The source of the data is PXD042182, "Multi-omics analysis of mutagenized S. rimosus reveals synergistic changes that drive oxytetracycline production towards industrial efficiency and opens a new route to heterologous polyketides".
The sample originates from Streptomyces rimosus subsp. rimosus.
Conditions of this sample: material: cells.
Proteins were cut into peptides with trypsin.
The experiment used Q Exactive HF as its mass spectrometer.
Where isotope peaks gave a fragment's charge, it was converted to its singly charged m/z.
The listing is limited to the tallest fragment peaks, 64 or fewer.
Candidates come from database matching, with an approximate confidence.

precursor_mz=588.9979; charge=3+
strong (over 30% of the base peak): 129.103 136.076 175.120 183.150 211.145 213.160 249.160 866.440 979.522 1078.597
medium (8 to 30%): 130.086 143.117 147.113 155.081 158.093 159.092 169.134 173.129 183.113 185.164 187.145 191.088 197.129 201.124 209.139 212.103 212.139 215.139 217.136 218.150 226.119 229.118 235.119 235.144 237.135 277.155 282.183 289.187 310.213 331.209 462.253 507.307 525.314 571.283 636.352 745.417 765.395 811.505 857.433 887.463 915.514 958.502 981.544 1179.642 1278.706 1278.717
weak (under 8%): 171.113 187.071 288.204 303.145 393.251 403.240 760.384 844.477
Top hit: IYPIVTVITEEGFKR
ID confidence: 90%
Alternatives: none in contention
Molecular formula: C83H133N19O23; Error: -5.8 ppm; Intensity explained: 40%; Taxon: Streptomyces rimosus; Neutral mass: 1763.972 Da
Identified fragments:
- y1, 175.120
- y4, 507.307
- y5, 636.352
- y6, 765.395
- y7, 866.440
- y8, 979.522
- y9, 1078.597
- y10, 1179.642
- y11, 1278.706
- b2, 277.155
- y1-NH3, 158.093
- y3-NH3 2+, 217.136
- a2, 249.160
- internal PIV, 310.213
- imm Y, 136.076